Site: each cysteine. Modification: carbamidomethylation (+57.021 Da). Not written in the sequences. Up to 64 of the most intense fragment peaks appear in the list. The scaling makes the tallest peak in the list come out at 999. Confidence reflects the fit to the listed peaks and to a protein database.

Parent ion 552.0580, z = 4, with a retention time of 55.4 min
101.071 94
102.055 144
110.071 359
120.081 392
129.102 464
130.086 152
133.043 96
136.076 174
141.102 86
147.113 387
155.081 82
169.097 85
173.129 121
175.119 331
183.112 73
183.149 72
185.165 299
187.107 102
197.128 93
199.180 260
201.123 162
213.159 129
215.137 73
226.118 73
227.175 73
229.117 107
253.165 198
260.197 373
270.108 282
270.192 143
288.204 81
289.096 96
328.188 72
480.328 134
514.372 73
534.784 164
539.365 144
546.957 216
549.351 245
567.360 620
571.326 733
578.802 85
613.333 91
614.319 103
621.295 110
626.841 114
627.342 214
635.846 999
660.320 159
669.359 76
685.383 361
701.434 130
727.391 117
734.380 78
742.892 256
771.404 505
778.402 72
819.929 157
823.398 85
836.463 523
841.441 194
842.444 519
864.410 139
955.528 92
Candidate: LRPLSPGDVEGNRGNELLLR
How sure: 99%
Alternatives: none close
Modified residues: none; Explained intensity: 55%; Bonds covered: 11 of 19; Protein: ABHD16B (ABHD16B, Q9H3Z7); Position in protein: 331-350; Observed mass: 2204.203 Da; Residues the ladder does not order: L1-R2, P3-L4, G11-E16
Fragment annotation:
101.071 94 none
102.055 144 immonium E
110.071 359 none
120.081 392 none
129.102 464 none
130.086 152 none
133.043 96 none
136.076 174 none
141.102 86 none
147.113 387 none
155.081 82 internal PG
169.097 85 none
173.129 121 internal LS-CO
175.119 331 y1
183.112 73 internal LS-H2O
183.149 72 none
185.165 299 none
187.107 102 none
197.128 93 none
199.180 260 internal LL-CO
201.123 162 internal LS
213.159 129 none
215.137 73 none
226.118 73 none
227.175 73 internal LL
229.117 107 internal VE
253.165 198 b2-NH3
260.197 373 none
270.108 282 internal PGD
270.192 143 b2
288.204 81 y2
289.096 96 none
328.188 72 none
480.328 134 b4
514.372 73 y4
534.784 164 none
539.365 144 a5
546.957 216 y15^3+
549.351 245 b5-H2O
567.360 620 b5
571.326 733 y10^2+
578.802 85 none
613.333 91 none
614.319 103 none
621.295 110 none
626.841 114 y11-H2O^2+
627.342 214 none
635.846 999 y11^2+
660.320 159 none
669.359 76 none
685.383 361 y12^2+
701.434 130 none
727.391 117 none
734.380 78 y13-NH3^2+
742.892 256 y13^2+
771.404 505 y14^2+
778.402 72 none
819.929 157 y15^2+
823.398 85 none
836.463 523 b8
841.441 194 none
842.444 519 none
864.410 139 none
955.528 92 none

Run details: Sampled organism(s): Homo sapiens. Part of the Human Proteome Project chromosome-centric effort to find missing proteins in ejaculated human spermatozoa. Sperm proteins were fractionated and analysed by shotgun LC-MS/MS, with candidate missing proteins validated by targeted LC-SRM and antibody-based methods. Sample conditions: material: ejaculated spermatozoa. enzyme=trypsin. Fragmented by HCD.